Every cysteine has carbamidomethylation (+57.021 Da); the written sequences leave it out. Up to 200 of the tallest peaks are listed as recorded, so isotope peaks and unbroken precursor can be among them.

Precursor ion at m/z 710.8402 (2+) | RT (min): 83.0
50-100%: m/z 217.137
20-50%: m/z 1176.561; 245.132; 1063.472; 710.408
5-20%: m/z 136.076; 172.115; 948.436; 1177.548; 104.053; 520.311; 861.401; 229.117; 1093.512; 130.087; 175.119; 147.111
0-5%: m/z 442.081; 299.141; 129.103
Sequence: MILDSSENEINR
Confidence: 90%
Mods: none | Precursor error: -0.4 ppm | Intensity explained: 70% | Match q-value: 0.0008 | Organism: Caenorhabditis elegans | Neutral mass: 1419.666 Da
Interpreted peaks: 217.14 a2, 1176.56 y10, 245.13 b2, 1063.47 y9, 948.44 y8, 104.05 imm M, 861.40 y7, 229.12 LD internal, 175.12 y1

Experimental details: Sample: Caenorhabditis elegans. Sample conditions: material: whole animals, neuronal proteins labelled by TurboID; genotype: pkc-1(nj3) loss of function; pan-neuronal TurboID; time: young adult; extract: streptavidin-enriched proteins, total peptides. Proteins were cut into peptides with trypsin. Instrument used: Q Exactive HF. Fragmentation used: HCD.